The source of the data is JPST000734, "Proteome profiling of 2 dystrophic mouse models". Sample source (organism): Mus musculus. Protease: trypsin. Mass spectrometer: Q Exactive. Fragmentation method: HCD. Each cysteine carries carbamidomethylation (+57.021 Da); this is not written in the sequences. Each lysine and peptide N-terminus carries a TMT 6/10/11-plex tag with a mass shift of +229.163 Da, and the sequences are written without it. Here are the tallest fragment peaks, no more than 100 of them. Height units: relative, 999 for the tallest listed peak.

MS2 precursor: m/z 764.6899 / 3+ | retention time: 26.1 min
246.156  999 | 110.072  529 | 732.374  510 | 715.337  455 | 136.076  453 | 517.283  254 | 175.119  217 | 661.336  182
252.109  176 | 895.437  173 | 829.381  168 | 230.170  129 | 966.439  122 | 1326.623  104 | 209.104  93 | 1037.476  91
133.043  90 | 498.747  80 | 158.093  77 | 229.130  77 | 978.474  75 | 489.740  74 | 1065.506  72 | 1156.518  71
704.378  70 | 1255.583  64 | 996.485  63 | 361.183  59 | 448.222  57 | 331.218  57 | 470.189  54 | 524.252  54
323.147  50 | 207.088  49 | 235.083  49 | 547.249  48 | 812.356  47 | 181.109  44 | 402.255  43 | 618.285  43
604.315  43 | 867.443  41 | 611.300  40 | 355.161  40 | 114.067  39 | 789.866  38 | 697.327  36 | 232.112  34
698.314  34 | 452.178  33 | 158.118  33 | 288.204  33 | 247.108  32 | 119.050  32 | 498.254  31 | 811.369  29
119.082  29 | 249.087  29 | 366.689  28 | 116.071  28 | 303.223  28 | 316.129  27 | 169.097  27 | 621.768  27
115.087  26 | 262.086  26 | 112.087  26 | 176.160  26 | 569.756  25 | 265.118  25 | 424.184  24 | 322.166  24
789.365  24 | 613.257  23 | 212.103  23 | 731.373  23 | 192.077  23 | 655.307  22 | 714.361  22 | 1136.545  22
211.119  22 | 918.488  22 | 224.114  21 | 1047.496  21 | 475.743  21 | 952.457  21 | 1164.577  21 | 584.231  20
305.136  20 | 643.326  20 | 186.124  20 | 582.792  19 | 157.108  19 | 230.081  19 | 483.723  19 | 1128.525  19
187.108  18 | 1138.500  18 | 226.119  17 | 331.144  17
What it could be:
1) TADSGAYTCVAHNPAGEDAR (prob. 99%)
Formula: C91[13C]4H147N28[15N]O35S
Calculated mass: 2291.0440 Da
Backbone bonds with an ion: 18 of 19
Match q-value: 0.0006
Protein: Hemicentin-2 (Hmcn2, A2AJ76)
Protein positions: 3316-3335
Protein's organism: Mus musculus
Neutral mass: 2291.048 Da
Order taken from the database: G16-E17
Matched peaks: 246.156 y2, 110.072 imm(H), 732.374 b6, 715.337 y7, 136.076 imm(Y), 517.283 b3, 175.119 y1, 661.336 b5, 252.109 int HN, 895.437 b7, 829.381 y8, 230.170 whole tag, 966.439 y9, 1326.623 b11, 209.104 int AH, 1037.476 y10, 133.043 imm(C(cam)), 158.093 y1-17, 229.130 y2-17, 978.474 b8-18, 1156.518 b9, 704.378 a6, 1255.583 b10, 996.485 b8, 361.183 y3, 331.218 b1, 470.189 int PAGED, 323.147 int AHN, 547.249 y5, 812.356 y8-17, 181.109 int AH-28, 402.255 b2, 618.285 y6, 604.315 b4, 867.443 a7, 355.161 int PAGE, 789.866 b13(2+)+i, 697.327 y7-18, 698.314 y7-17, 247.108 int YT-18, 811.369 y8-18, 303.223 a1, 169.097 int PA, 262.086 int TC, 112.087 imm(R-17), 265.118 int YT, 789.365 b13(2+), 212.103 int NP, 714.361 b6-18, 1136.545 y11, 224.114 int HN-28, 643.326 b5-18, 157.108 y1-18, 483.723 y9(2+), 1128.525 a9, 1138.500 b9-18, 226.119 int PAG, 331.144 int CVA